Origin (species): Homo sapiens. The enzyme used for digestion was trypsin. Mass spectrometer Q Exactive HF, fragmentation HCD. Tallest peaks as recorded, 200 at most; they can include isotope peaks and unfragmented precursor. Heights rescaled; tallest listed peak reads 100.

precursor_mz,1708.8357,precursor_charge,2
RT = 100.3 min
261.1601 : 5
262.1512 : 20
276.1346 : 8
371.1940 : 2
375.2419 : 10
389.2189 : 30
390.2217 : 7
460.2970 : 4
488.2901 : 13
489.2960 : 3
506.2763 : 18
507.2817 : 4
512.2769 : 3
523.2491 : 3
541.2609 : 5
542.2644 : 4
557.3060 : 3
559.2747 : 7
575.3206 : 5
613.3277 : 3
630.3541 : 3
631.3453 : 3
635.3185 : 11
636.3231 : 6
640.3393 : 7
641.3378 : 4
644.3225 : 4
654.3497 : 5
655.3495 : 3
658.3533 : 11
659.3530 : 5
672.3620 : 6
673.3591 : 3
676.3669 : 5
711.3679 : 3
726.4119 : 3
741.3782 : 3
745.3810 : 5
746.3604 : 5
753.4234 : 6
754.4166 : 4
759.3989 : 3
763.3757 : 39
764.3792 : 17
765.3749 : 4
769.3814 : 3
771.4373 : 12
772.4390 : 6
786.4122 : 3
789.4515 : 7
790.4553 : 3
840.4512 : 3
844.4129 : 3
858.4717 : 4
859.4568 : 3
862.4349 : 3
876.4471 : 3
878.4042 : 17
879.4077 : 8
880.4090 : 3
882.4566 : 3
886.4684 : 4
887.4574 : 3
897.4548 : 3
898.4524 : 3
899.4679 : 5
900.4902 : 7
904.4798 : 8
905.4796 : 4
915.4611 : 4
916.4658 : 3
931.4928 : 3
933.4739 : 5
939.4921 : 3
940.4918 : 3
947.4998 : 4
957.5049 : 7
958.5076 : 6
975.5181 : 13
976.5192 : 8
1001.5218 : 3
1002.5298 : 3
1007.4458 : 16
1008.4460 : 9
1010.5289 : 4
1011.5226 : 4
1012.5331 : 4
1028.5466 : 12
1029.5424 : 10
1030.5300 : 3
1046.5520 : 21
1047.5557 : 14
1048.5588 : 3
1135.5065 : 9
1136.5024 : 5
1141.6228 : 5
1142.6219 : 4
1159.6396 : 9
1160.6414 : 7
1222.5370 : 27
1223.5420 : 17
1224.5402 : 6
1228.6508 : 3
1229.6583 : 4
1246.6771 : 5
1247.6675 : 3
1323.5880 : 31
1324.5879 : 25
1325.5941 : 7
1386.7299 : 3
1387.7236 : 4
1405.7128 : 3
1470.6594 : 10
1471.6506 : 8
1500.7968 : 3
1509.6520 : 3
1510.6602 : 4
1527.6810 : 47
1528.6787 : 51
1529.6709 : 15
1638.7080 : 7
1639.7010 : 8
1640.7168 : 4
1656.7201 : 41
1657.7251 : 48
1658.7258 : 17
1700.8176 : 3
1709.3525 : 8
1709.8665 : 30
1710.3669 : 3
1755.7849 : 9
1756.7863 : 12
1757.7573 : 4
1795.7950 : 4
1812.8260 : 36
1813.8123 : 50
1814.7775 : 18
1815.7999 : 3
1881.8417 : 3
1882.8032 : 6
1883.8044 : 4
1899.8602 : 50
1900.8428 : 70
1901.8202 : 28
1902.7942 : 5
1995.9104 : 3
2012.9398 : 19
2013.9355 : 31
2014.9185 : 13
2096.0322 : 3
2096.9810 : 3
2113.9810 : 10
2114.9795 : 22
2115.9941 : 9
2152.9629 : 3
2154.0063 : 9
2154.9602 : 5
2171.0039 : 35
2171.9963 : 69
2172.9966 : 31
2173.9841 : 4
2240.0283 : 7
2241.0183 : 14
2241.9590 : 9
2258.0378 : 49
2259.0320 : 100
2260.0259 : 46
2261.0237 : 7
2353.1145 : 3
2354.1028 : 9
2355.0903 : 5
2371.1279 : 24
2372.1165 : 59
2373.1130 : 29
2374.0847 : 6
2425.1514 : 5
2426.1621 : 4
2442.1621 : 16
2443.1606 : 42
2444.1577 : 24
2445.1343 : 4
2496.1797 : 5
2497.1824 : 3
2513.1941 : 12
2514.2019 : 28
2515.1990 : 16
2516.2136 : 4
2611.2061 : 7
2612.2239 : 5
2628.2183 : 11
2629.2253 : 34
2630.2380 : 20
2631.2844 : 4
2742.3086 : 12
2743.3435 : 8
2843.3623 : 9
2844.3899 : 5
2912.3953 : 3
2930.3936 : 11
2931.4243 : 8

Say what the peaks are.
262.1512 -> y2+ | 375.2419 -> y3+ | 506.2763 -> y4+ | 635.3185 -> y5+ | 763.3757 -> y6+ | 878.4042 -> y7+ | 1007.4458 -> y8+ | 1135.5065 -> y9+ | 1222.5370 -> y10+ | 1323.5880 -> y11+ | 1470.6594 -> y12+ | 1527.6810 -> y13+ | 1656.7201 -> y14+ | 1755.7849 -> y15+ | 1812.8260 -> y16+ | 1899.8602 -> y17+ | 2012.9398 -> y18+ | 2113.9810 -> y19+ | 2171.0039 -> y20+ | 2258.0378 -> y21+ | 2371.1279 -> y22+ | 2442.1621 -> y23+ | 2513.1941 -> y24+ | 2628.2183 -> y25+ | 261.1601 -> b2+ | 389.2189 -> b3+ | 488.2901 -> b4+ | 575.3206 -> b5+ | 676.3669 -> b6+ | 789.4515 -> b7+ | 904.4798 -> b8+ | 975.5181 -> b9+ | 1046.5520 -> b10+ | 1159.6396 -> b11+ | 1246.6771 -> b12+ | 745.3810 -> y6-H2O+ | 746.3604 -> y6-NH3+ | 1509.6520 -> y13-H2O+ | 1510.6602 -> y13-NH3+ | 1638.7080 -> y14-H2O+ | 1795.7950 -> y16-NH3+ | 1881.8417 -> y17-H2O+ | 1882.8032 -> y17-NH3+ | 1995.9104 -> y18-NH3+ | 2096.9810 -> y19-NH3+ | 2152.9629 -> y20-H2O+ | 2240.0283 -> y21-H2O+ | 2241.0183 -> y21-NH3+ | 2353.1145 -> y22-H2O+ | 2354.1028 -> y22-NH3+ | 2425.1514 -> y23-NH3+ | 2496.1797 -> y24-NH3+ | 2611.2061 -> y25-NH3+ | 2912.3953 -> y28-NH3+ | 557.3060 -> b5-H2O+ | 658.3533 -> b6-H2O+ | 771.4373 -> b7-H2O+ | 886.4684 -> b8-H2O+ | 887.4574 -> b8-NH3+ | 957.5049 -> b9-H2O+ | 1028.5466 -> b10-H2O+ | 1141.6228 -> b11-H2O+ | 1228.6508 -> b12-H2O+ | 1229.6583 -> b12-NH3+ | 1386.7299 -> b14-H2O+ | 1387.7236 -> b14-NH3+ | 1500.7968 -> b15-NH3+ | 460.2970 -> a4+ | 276.1346 -> internal-FQ | 371.1940 -> internal-LDAA | 390.2217 -> b3+ 13C | 489.2960 -> b4+ 13C | 507.2817 -> y4+ 13C | 636.3231 -> y5+ 13C | 659.3530 -> b6-H2O+ 13C | 764.3792 -> y6+ 13C | 772.4390 -> b7-H2O+ 13C | 790.4553 -> b7+ 13C | 879.4077 -> y7+ 13C | 880.4090 -> y7+ 13C2 | 905.4796 -> b8+ 13C | 958.5076 -> b9-H2O+ 13C | 976.5192 -> b9+ 13C | 1008.4460 -> y8+ 13C | 1029.5424 -> b10-H2O+ 13C | 1047.5557 -> b10+ 13C | 1048.5588 -> b10+ 13C2 | 1136.5024 -> y9+ 13C | 1142.6219 -> b11-H2O+ 13C | 1160.6414 -> b11+ 13C | 1223.5420 -> y10+ 13C | 1224.5402 -> y10+ 13C2 | 1324.5879 -> y11+ 13C | 1325.5941 -> y11+ 13C2 | 1471.6506 -> y12+ 13C | 1528.6787 -> y13+ 13C | 1529.6709 -> y13+ 13C2 | 1639.7010 -> y14-H2O+ 13C | 1640.7168 -> y14-H2O+ 13C2 | 1657.7251 -> y14+ 13C | 1658.7258 -> y14+ 13C2 | 1756.7863 -> y15+ 13C | 1883.8044 -> y17-NH3+ 13C | 2013.9355 -> y18+ 13C | 2114.9795 -> y19+ 13C | 2115.9941 -> y19+ 13C2 | 2171.9963 -> y20+ 13C | 2172.9966 -> y20+ 13C2 | 2173.9841 -> y20+ 13C3 | 2259.0320 -> y21+ 13C | 2260.0259 -> y21+ 13C2 | 2261.0237 -> y21+ 13C3 | 2355.0903 -> y22-NH3+ 13C | 2372.1165 -> y22+ 13C | 2373.1130 -> y22+ 13C2 | 2426.1621 -> y23-NH3+ 13C | 2443.1606 -> y23+ 13C | 2444.1577 -> y23+ 13C2 | 2497.1824 -> y24-NH3+ 13C | 2514.2019 -> y24+ 13C | 2515.1990 -> y24+ 13C2 | 2516.2136 -> y24+ 13C3 | 2612.2239 -> y25-NH3+ 13C

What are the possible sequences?
LFQVSTLDAALSGTLSGVEGFTSQEDQEMLSR [almost certain]